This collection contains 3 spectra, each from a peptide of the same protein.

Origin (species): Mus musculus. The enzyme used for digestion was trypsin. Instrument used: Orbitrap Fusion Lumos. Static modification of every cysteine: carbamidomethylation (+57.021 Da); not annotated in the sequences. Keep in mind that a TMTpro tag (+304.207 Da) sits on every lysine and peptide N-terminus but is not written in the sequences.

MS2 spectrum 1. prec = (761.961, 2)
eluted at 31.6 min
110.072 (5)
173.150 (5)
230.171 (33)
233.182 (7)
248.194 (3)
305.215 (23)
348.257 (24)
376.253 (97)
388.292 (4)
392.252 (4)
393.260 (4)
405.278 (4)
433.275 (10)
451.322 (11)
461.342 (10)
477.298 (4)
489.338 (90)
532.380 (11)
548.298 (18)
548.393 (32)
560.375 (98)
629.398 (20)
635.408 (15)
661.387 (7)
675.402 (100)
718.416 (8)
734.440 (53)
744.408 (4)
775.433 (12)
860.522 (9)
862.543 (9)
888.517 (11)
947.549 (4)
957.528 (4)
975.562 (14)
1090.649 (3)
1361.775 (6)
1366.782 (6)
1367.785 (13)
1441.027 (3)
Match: QDIGGLSPK (almost certain, 99%)
Assigned peaks: whole tag (305.215) | b2 (548.298) | y3 (635.408) | b5 (775.433) | b6 (888.517) | y1 (451.322) | b1 (433.275) | a6 (860.522) | y6 (862.543) | b4 (718.416) | b3 (661.387) | b7-18 (957.528) | a1 (405.278) | y8 (1090.649)

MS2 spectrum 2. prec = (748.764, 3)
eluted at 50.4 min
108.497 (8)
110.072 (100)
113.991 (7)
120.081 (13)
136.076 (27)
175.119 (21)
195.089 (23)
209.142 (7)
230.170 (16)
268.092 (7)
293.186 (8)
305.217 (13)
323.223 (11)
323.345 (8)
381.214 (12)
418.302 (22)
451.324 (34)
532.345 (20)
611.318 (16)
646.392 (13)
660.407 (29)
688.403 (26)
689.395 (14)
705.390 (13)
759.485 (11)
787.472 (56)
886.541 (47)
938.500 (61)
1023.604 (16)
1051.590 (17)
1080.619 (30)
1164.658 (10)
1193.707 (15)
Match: LNQYDLLGHVVGTEIIR (almost certain, 99%)
Assigned peaks: imm(H) (110.072) | b5 (938.500) | y7 (787.472) | y8 (886.541) | y10 (1080.619) | b3 (660.407) | imm(Y) (136.076) | y6 (688.403) | internal-GH (195.089) | b1 (418.302) | y1 (175.119) | b2 (532.345) | b6 (1051.590) | y9 (1023.604) | y11 (1193.707) | whole tag (305.217) | b7 (1164.658)

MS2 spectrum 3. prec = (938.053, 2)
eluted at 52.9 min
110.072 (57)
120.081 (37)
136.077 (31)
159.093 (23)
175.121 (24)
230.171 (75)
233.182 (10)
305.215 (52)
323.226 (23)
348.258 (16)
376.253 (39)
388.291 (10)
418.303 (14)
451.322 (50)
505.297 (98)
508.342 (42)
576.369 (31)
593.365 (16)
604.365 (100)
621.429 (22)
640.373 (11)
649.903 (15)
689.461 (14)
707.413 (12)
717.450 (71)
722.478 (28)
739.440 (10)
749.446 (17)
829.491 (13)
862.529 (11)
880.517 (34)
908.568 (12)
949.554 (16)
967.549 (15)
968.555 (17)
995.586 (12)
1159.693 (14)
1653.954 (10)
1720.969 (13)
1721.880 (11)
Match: AEVIYSWTLGK (almost certain, 99%)
Assigned peaks: b3 (604.365) | b2 (505.297) | b4 (717.450) | whole tag (305.215) | y1 (451.322) | y2 (508.342) | b1 (376.253) | b5 (880.517) | imm(Y) (136.077) | a3 (576.369) | y4 (722.478) | imm(W) (159.093) | y3 (621.429) | b6 iso1 (968.555) | a1 (348.258) | b6 (967.549) | y6 (995.586)

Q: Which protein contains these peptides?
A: Gamma-aminobutyric acid receptor subunit alpha-3 (Gabra3, P26049).

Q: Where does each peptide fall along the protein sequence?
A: QDIGGLSPK (43-51), AEVIYSWTLGK (217-227), LNQYDLLGHVVGTEIIR (240-256).

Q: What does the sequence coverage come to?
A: They cover 8% of the protein, 37 of its 492 residues.